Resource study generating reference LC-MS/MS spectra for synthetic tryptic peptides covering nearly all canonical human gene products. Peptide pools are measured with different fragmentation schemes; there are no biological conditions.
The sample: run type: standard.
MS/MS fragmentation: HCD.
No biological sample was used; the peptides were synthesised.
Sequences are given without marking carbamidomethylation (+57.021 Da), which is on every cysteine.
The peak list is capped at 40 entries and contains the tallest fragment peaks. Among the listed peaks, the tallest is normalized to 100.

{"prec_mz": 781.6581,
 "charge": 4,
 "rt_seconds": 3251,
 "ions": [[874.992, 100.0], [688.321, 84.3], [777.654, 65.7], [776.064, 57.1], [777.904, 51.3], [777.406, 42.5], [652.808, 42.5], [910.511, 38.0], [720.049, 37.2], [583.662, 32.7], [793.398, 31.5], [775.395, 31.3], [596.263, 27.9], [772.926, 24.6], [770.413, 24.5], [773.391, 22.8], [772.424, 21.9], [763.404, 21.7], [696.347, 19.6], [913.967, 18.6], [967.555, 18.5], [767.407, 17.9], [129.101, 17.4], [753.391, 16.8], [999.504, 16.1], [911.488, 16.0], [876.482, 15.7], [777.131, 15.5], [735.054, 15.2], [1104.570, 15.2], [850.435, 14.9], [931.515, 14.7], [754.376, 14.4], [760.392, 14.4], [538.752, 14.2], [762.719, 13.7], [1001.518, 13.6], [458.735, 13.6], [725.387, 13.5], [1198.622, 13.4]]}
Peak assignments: {"967.56": "y8", "1198.62": "y10 +AC", "874.99": "y15++", "583.66": "y15+++", "910.51": "y16++ +A", "1104.57": "y19++ +CDI", "458.74": "b7++", "538.75": "b8++ +C", "596.26": "b9++ +D", "652.81": "b10++ +I", "688.32": "b11++ +A", "793.40": "b13++ +PL", "913.97": "b15++ +LQ", "129.10": "y1-H2O", "777.41": "prec-NH3++++", "777.65": "prec-NH3++++ M+1", "777.90": "prec-NH3++++ M+2"}
Rank 1: KEINHFFCDIAPLLQVACINTHLIEK, 0.90
Mods: only the fixed ones | Formula: C141H223N37O39S2 | Bond coverage: 9 of 25 | Measured neutral mass: 3122.603 Da